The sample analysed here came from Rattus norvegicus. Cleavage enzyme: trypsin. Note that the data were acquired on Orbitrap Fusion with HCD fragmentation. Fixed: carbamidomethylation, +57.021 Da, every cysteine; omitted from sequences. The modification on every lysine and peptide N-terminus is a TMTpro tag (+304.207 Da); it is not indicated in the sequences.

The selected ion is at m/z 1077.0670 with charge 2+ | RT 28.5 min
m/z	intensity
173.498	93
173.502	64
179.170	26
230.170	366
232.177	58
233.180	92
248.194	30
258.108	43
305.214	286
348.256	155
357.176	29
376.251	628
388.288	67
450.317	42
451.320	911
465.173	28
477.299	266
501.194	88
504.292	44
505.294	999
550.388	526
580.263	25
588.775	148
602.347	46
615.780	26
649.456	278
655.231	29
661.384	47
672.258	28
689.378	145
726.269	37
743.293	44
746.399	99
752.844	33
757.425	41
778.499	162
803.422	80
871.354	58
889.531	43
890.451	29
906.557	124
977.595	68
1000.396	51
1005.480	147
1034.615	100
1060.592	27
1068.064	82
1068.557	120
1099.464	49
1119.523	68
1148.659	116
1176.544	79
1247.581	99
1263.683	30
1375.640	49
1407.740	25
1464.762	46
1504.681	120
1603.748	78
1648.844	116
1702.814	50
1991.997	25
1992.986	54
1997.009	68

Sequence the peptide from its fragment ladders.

Since the precursor at m/z 1077.0670 has charge 2+, its neutral mass is 2152.119 Da.

Reading the y ions from the C-terminus, with water plus a proton (19.018) as the start:
y1 451.320: +432.302 = K(+304.21)
y2 550.388: +99.068 = V
y3 649.456: +99.068 = V
y4 778.499: +129.043 = E
y5 906.557: +128.058 = Q
y6 977.595: +71.038 = A
y7 1034.615: +57.020 = G
y8 1148.659: +114.044 = N
y9 1263.683: +115.024 = D
y11 1407.740: +144.057 = a mass that would fit G + S
y12 1464.762: +57.022 = G
y14 1648.844: +184.082 = a mass that would fit P + S
From the last y ion to the whole peptide (MH+): 504.28 = a mass that would fit A + E, after taking off the terminal +304.21

Stepping through the b ions from the N-terminus, beginning from a proton (1.007):
b1 376.251: +375.244 = A with the terminal +304.21
b2 505.294: +129.043 = E
b3 602.347: +97.053 = P
b4 689.378: +87.031 = S
b5 746.399: +57.021 = G
b6 803.422: +57.023 = G
b7 890.451: +87.029 = S
b8 1005.480: +115.029 = D
b9 1119.523: +114.043 = N
b10 1176.544: +57.021 = G
b11 1247.581: +71.037 = A
b12 1375.640: +128.059 = Q
b13 1504.681: +129.041 = E
b14 1603.748: +99.067 = V
b15 1702.814: +99.066 = V
From: last b ion; to: whole peptide (MH+ - H2O); difference: 432.30 = K(+304.21)

Matched to AEPSGGSDNGAQEVVK, 2152.126 Da calc.

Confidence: very strong, 99%
Marked peaks:
internal-QE 258.108
whole tag 305.214
a1 348.256
internal-QEV 357.176
b1 376.251
y1 451.320
a2 477.299
internal-PSGGSD 501.194
b2 505.294
y2 550.388
b3 602.347
y3 649.456
a4 661.384
b4 689.378
b5 746.399
y4 778.499
b6 803.422
y5-NH3 889.531
b7 890.451
y5 906.557
y6 977.595
b8 1005.480
y7 1034.615
precursor-H2O++ 1068.064
precursor-NH3++ 1068.557
b9 1119.523
y8 1148.659
b10 1176.544
b11 1247.581
y9 1263.683
b12 1375.640
y11 1407.740
y12 1464.762
b13 1504.681
b14 1603.748
y14 1648.844
b15 1702.814